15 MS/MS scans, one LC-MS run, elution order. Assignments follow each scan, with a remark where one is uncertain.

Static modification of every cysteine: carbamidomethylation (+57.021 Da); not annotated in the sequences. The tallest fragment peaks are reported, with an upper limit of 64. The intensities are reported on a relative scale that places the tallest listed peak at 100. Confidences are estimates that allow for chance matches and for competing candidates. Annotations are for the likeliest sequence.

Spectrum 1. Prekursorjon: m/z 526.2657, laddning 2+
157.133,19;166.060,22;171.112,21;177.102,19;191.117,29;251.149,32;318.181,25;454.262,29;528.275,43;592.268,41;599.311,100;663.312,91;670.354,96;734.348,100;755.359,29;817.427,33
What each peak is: 592.268: y6; 663.312: y7 +A; 734.348: y8 +A; 171.112: b2 +LG; 318.181: b3 +F; 528.275: y6-CH4SO; 599.311: y7-CH4SO; 670.354: y8-CH4SO
Top candidate: LGFAAGSM[+15.9949]GPK
Match confidence: probable
Alternative assignments: none close
Protein: Carbamate kinase (arcC, P13982)
Organism: Pseudomonas aeruginosa

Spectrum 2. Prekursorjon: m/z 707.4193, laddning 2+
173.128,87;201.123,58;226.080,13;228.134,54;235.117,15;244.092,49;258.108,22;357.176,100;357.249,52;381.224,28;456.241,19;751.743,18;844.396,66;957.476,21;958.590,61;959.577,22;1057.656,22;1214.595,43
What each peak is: 357.249: y3 +PIK; 958.590: y9; 1057.656: y10 +V; 228.134: b2 +IN; 357.176: b3 +E; 456.241: b4 +V; 173.128: internal VT-CO; 201.123: internal VT; 226.080: internal NE-H2O; 244.092: internal NE
Top candidate: INEVTATTVKPIK
Match confidence: probable
Alternative assignments: none close
Protein: Glucans biosynthesis protein G (opgG, Q9HUA5)
Organism: Pseudomonas aeruginosa

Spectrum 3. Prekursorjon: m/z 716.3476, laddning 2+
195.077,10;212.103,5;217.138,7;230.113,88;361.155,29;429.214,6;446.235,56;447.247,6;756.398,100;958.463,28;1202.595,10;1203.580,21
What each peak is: 446.235: y4; 756.398: y7 +PNV; 958.463: y9 +SD; 1202.595: y11 +ML; 230.113: b2 +TQ; 361.155: b3 +M; 429.214: y4-NH3; 212.103: b2-H2O
Top candidate: TQMLSDPNVPSSR
Match confidence: probable
Alternative assignments: none close
Protein: BON domain-containing protein (PA4426, Q9HVY9)
Organism: Pseudomonas aeruginosa

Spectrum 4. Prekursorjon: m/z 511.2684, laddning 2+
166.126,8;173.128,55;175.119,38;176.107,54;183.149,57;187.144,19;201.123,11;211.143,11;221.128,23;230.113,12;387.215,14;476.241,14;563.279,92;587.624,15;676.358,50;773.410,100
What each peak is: 175.119: y1 +R; 476.241: y4 +ATE; 563.279: y5 +S; 676.358: y6 +L; 773.410: y7 +P; 387.215: y7^2; 230.113: y4-NH3^2; 221.128: a2; 173.128: internal LS-CO; 183.149: internal PL-CO; 201.123: internal LS; 211.143: internal PL
Top candidate: FTPLSATER
Match confidence: confident
Alternative assignments: none close
Protein: Probable amino acid-binding protein (PA3858, Q9HXE8)
Organism: Pseudomonas aeruginosa

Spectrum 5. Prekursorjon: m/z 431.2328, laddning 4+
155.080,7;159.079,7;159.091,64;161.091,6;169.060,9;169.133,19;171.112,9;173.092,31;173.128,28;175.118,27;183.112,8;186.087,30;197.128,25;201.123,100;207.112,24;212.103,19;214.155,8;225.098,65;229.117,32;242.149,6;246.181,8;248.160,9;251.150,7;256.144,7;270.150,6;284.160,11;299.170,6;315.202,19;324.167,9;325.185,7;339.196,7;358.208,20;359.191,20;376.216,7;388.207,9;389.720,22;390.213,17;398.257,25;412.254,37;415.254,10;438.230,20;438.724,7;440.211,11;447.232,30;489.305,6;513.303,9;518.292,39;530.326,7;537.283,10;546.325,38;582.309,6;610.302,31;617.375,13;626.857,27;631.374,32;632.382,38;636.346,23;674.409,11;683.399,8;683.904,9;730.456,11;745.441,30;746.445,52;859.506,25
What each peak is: 248.160: y2 +TK; 376.216: y3 +Q; 489.305: y4 +L; 546.325: y5 +G; 610.302: b6; 447.232: b9^2 +PVS; 358.208: y3-H2O; 359.191: y3-NH3; 438.230: b9-H2O^2; 438.724: b9-NH3^2; 161.091: a2; 582.309: a6; 284.160: internal PVS; 299.170: internal GLQ; 159.091: W immonium
Top candidate: TSAGRHPVSPWGLQTK
Match confidence: probable
Alternative assignments: none close
Protein: Large ribosomal subunit protein uL2 (rplB, Q9HWD8)
Organism: Pseudomonas aeruginosa

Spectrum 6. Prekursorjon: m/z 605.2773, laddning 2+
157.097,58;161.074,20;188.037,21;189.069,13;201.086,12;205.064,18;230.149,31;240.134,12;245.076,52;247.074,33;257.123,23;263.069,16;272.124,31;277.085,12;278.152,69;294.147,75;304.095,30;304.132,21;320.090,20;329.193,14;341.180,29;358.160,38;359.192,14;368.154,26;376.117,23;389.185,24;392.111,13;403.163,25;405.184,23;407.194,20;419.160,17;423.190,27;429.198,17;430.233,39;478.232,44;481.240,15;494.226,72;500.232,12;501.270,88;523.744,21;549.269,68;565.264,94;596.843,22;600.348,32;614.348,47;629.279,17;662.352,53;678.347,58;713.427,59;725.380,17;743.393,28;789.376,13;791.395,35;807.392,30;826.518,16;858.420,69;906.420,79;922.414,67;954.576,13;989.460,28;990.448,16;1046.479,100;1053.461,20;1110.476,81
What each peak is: 294.147: y2 +M[+15.9949]K; 423.190: y3 +E; 494.226: y4 +A; 565.264: y5 +A; 678.347: y6 +L; 807.392: y7 +E; 922.414: y8 +D; 1053.461: y9 +M; 1110.476: y10 +G; 157.097: b2 +VG; 403.163: b4 +MD; 230.149: y2-CH4SO; 359.192: y3-CH4SO; 405.184: y3-H2O; 614.348: y6-CH4SO; 743.393: y7-CH4SO; 789.376: y7-H2O; 858.420: y8-CH4SO; 989.460: y9-CH4SO; 1046.479: y10-CH4SO; 272.124: internal AAE; 304.095: internal GMD; 358.160: internal DEL; 376.117: internal MDE; 419.160: internal AAEM[+15.9949]; 429.198: internal DELA
Top candidate: VGMDELAAEM[+15.9949]K
Match confidence: possible
Alternative assignments: VGM[+15.9949]DELAAEMK (possible)
Same sequence; the site is what is uncertain.
Protein: Large ribosomal subunit protein uL1 (rplA, Q9HWC6)
Organism: Pseudomonas aeruginosa

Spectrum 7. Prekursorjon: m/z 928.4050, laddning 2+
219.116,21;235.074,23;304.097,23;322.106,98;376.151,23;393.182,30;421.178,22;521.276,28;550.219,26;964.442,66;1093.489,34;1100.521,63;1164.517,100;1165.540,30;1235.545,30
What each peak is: 521.276: y4; 964.442: y8; 1093.489: y9 +E; 1164.517: y10 +A; 1235.545: y11 +A; 322.106: b3 +SSM[+15.9949]; 421.178: b4 +V; 550.219: b5 +E; 1100.521: y10-CH4SO; 304.097: b3-H2O; 393.182: a4; 235.074: internal SM[+15.9949]
Top candidate: SSM[+15.9949]VEAAAEANEELM[+15.9949]NK
Match confidence: confident
Alternative assignments: none close
Protein: Elongation factor G 1 (fusA, Q9HWD2)
Organism: Pseudomonas aeruginosa

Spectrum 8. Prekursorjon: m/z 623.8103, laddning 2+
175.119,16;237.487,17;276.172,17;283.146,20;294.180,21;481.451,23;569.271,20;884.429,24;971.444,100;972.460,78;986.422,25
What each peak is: 294.180: y2 +FK; 569.271: y5 +GSM; 971.444: y9; 276.172: b2 +FK
Top candidate: FKSDISGSMFK
Match confidence: probable
Alternative assignments: none close
Protein: Glutamine synthetase (glnA, Q9HU65)
Organism: Pseudomonas aeruginosa

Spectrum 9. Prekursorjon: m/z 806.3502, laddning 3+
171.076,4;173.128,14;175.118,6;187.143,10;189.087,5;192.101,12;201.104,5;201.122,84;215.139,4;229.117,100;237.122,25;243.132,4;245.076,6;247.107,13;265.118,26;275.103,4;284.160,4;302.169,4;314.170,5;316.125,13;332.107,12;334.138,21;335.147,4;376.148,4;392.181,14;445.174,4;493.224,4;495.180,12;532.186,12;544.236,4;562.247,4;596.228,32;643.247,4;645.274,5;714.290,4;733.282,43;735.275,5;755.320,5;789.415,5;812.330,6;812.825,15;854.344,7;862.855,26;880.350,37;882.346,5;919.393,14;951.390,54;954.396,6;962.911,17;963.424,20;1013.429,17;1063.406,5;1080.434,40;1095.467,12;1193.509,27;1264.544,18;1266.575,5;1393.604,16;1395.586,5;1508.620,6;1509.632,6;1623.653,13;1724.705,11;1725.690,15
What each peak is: 175.118: y1 +R; 335.147: y2 +C; 495.180: y3 +C; 596.228: y4 +T; 733.282: y5 +H; 880.350: y6 +F; 951.390: y7 +A; 1080.434: y8 +E; 1193.509: y9 +L; 1264.544: y10 +A; 1393.604: y11 +E; 1508.620: y12 +D; 1623.653: y13 +D; 812.330: y13^2; 1724.705: y14 +T; 862.855: y14^2; 919.393: y15^2 +I; 962.911: y16^2 +S; 1013.429: y17^2 +T; 229.117: b2 +VE; 392.181: b3 +Y; 493.224: b4 +T; 1063.406: y8-NH3; 854.344: y14-NH3^2; 954.396: y16-NH3^2; 562.247: b5-H2O; 201.122: a2; 171.076: internal TS-H2O; 187.143: internal IT-CO; 189.087: internal TS; 215.139: internal IT; 237.122: internal YT-CO; 243.132: internal LE; 245.076: internal DE; 247.107: internal YT-H2O; 265.118: internal YT; 284.160: internal TSI-H2O; 302.169: internal TSI; 314.170: internal EAL; 332.107: internal TDD; 1509.632: y12 iso1
Top candidate: VEYTSITDDEALEAFHTCCR
Match confidence: confident
Alternative assignments: none close
Protein: Tryptophan synthase beta chain (trpB, P07345)
Organism: Pseudomonas aeruginosa

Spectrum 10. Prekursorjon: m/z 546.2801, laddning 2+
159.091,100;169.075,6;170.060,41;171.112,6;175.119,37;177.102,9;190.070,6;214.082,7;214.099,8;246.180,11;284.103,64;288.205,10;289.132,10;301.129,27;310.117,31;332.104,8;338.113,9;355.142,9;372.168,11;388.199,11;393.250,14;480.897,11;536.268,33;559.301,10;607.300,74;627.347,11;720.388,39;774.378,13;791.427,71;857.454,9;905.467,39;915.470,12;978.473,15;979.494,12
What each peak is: 175.119: y1 +R; 536.268: y4 +MVM; 607.300: y5 +A; 720.388: y6 +L; 791.427: y7 +A; 905.467: y8 +N; 301.129: b2 +WN; 372.168: b3 +A; 289.132: y2-NH3; 388.199: y3-NH3; 284.103: b2-NH3; 355.142: b3-NH3; 159.091: W immonium
Top candidate: WNALAMVMR
Match confidence: confident
Alternative assignments: none close
Protein: Pyruvate dehydrogenase E1 component (aceE, Q59637)
Organism: Pseudomonas aeruginosa

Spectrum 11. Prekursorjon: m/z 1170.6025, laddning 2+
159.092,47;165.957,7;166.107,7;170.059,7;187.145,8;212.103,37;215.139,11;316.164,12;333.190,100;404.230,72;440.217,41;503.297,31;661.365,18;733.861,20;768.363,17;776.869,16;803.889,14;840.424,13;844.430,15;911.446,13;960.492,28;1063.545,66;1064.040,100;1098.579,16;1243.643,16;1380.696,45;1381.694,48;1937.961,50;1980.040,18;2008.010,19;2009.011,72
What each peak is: 333.190: y2 +WK; 404.230: y3 +A; 503.297: y4 +V; 661.365: y6 +SA; 1243.643: y12; 1063.545: y19^2; 215.139: b2 +LT; 1380.696: b12; 840.424: b15^2 +AVE; 2008.010: b19; 316.164: y2-NH3; 960.492: b18-NH3^2; 187.145: a2; 212.103: internal PN; 440.217: internal PNLD; 159.092: W immonium; 1064.040: y19^2 iso1; 1381.694: b12 iso1
Top candidate: LTPNLDTWRPADAVESAVAWK
Match confidence: probable
Alternative assignments: none close
Protein: Transketolase (tktA, Q9I5Y8)
Organism: Pseudomonas aeruginosa

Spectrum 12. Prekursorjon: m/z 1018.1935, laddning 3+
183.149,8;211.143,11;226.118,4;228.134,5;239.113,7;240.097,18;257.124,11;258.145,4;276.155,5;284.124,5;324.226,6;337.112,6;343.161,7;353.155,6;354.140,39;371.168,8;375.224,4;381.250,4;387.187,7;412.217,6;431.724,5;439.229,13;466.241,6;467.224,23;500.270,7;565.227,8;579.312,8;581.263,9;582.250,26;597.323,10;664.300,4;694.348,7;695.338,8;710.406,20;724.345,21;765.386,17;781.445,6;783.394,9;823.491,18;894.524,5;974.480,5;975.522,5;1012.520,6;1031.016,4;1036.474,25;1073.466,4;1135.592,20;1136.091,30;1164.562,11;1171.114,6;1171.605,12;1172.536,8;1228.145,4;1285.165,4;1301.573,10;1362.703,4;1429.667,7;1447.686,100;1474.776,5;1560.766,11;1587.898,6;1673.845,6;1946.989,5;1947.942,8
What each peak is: 276.155: y2 +EK; 375.224: y3 +V; 664.300: y5 +CE; 1036.474: y8 +PQF; 1164.562: y9 +K; 1447.686: y12 +PAD; 724.345: y12^2; 1560.766: y13 +I; 1673.845: y14 +L; 1135.592: y20^2; 1171.114: y21^2 +A; 1285.165: y23^2 +DL; 257.124: b2 +QQ; 371.168: b3 +N; 783.394: b7; 258.145: y2-H2O; 1429.667: y12-H2O; 239.113: b2-H2O; 240.097: b2-NH3; 353.155: b3-H2O; 354.140: b3-NH3; 466.241: b4-H2O; 467.224: b4-NH3; 581.263: b5-H2O; 582.250: b5-NH3; 694.348: b6-H2O; 695.338: b6-NH3; 765.386: b7-H2O; 975.522: b9-H2O; 1362.703: b13-NH3; 1474.776: b14-H2O; 1587.898: b15-H2O; 1012.520: p-NH3^3; 183.149: internal PL-CO; 211.143: internal PL; 226.118: internal PQ; 228.134: internal NL; 284.124: internal PAD; 324.226: internal PLL; 343.161: internal NLD; 381.250: internal PLLG; 387.187: internal LGSE; 412.217: internal PADK; 597.323: internal PLLGSE; 1136.091: y20^2 iso1
Top candidate: QQNLDLAPLLGSELIPADKPQFCEVEK
Match confidence: confident
Alternative assignments: none close
Protein: Glutamate synthase [NADPH] large chain (gltB, Q9HUD5)
Organism: Pseudomonas aeruginosa

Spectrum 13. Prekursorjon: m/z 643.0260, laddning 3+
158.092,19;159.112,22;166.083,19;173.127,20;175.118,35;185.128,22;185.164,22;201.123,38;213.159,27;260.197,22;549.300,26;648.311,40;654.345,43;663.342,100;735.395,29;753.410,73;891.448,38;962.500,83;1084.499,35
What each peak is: 260.197: y2 +LK; 549.300: y5 +ASM; 663.342: y6 +N; 891.448: y8 +DI; 962.500: y9 +A; 213.159: b2 +LV; 654.345: b7; 753.410: b8 +V; 735.395: b8-H2O; 185.164: a2; 185.128: internal LA
Top candidate: LVGPTGEVVLADINASMLK
Match confidence: probable
Alternative assignments: none close
Protein: Ubiquinone/menaquinone biosynthesis C-methyltransferase UbiE (ubiE, Q9HUC0)
Organism: Pseudomonas aeruginosa

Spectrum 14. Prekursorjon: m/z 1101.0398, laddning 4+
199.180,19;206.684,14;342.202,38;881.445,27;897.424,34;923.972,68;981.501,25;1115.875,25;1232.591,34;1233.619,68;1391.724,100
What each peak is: 881.445: y7; 1391.724: y12; 923.972: y16^2; 1233.619: b12-H2O; 342.202: internal VEL
Top candidate: GTVELVEIPTPDETNDNIVAFWNPETQPEVGKPLDFAYR
Match confidence: possible
Alternative assignments: none close

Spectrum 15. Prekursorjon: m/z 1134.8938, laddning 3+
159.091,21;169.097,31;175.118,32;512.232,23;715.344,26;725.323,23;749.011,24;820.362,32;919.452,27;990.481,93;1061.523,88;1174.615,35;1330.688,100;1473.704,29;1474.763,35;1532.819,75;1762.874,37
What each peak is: 175.118: y1 +R; 919.452: y8; 990.481: y9 +A; 1061.523: y10 +A; 1174.615: y11 +L; 1330.688: y13 +GV; 715.344: b13^2; 159.091: W immonium
Top candidate: AAFEYAQAHQQLADWSAALGVLAAVSQDDTVR
Match confidence: possible
Alternative assignments: none close

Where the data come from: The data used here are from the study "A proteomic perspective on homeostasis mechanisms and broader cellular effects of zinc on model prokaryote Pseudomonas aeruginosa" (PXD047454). The sample was sourced from Pseudomonas aeruginosa PAO1. Proteomic study of how zinc availability affects Pseudomonas aeruginosa, comparing cultures grown in M9 minimal medium with or without 14.2 µM added Zn2+. Strain MPAO1 and a cntM knockout unable to make the zinc-complexing metabolite pseudopaline were used, with biological triplicates analysed by both DDA and DIA. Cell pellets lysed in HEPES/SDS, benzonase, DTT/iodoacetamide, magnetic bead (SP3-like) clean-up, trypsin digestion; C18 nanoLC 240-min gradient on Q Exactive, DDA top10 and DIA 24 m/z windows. Sample details: material: cells; medium: M9 minimal medium; time: 16 h (mid-log phase). The digesting enzyme was trypsin. Which instrument? Q Exactive.